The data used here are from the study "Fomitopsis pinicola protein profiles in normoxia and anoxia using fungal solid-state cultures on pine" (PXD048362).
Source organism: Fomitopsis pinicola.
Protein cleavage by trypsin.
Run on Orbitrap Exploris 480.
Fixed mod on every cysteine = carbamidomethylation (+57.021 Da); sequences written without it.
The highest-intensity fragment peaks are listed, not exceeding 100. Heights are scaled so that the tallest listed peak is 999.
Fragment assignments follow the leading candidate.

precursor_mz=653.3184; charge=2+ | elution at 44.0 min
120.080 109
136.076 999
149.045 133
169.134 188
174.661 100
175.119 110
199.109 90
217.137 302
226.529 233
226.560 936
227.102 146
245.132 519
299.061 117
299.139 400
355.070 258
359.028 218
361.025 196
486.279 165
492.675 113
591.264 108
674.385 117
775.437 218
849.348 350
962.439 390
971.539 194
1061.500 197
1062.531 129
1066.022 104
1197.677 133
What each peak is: 245.132 (b_2), 962.439 (y_8), 849.348 (y_7), 217.137 (a_2), 1061.500 (y_9), 175.119 (y_1), 591.264 (y_5)
Rank 1: MLVIEECANAR
Certainty: 99%
Lower-ranked matches: none found
Modified residues: only the fixed ones; Chemical formula: C53H92N16O18S2; Calculated mass: 1304.6217 Da; Precursor error: +0.4 ppm; Matched intensity: 27%; Cleavages seen: 5 of 10; Observed mass: 1304.622 Da; Order not shown by the fragments: M1-L2, C7-A10